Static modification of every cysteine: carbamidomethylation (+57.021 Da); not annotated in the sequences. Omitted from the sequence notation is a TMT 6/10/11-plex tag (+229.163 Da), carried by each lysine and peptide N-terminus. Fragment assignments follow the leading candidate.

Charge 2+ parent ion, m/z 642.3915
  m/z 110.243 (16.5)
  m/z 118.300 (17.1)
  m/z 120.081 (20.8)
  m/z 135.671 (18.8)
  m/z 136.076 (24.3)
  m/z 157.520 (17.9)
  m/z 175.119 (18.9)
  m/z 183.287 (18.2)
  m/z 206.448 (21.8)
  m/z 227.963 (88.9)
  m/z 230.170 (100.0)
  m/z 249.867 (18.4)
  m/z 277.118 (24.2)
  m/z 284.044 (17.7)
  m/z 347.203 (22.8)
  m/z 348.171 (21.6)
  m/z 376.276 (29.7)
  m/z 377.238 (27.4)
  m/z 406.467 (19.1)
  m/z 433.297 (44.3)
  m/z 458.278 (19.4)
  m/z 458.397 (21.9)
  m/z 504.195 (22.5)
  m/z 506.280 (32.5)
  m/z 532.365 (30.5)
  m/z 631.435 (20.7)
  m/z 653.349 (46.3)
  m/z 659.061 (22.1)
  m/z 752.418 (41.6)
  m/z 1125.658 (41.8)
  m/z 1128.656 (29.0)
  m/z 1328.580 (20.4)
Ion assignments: 120.08 (F immonium), 230.17 (tag ion), 376.28 (y1), 377.24 (b1), 433.30 (y2), 506.28 (b2), 532.37 (y3), 631.44 (y4), 653.35 (b3), 752.42 (b4)
Best candidate: FEFVVGK (high)
Modifications: only the fixed ones | Molecular formula: C57[13C]8H100N10[15N]2O14 | Theoretical neutral mass: 1282.7691 Da | Matched intensity: 42% | Cleavages seen: 6 of 6 | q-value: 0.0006 | Taxon: Drosophila melanogaster | Precursor neutral mass: 1282.768 Da

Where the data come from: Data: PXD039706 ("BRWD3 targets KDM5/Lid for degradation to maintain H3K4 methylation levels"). The sample comes from Drosophila melanogaster. Recorded for this sample: material: embryos; time: 18-24 h after egg laying; extract: anti-HA immunoprecipitation; mixed conditions: BRWD3-HA IP and Oregon-R control IP, 3 replicates each. Protein digestion was performed with trypsin. The instrument was Orbitrap Fusion, and the fragmentation method was HCD.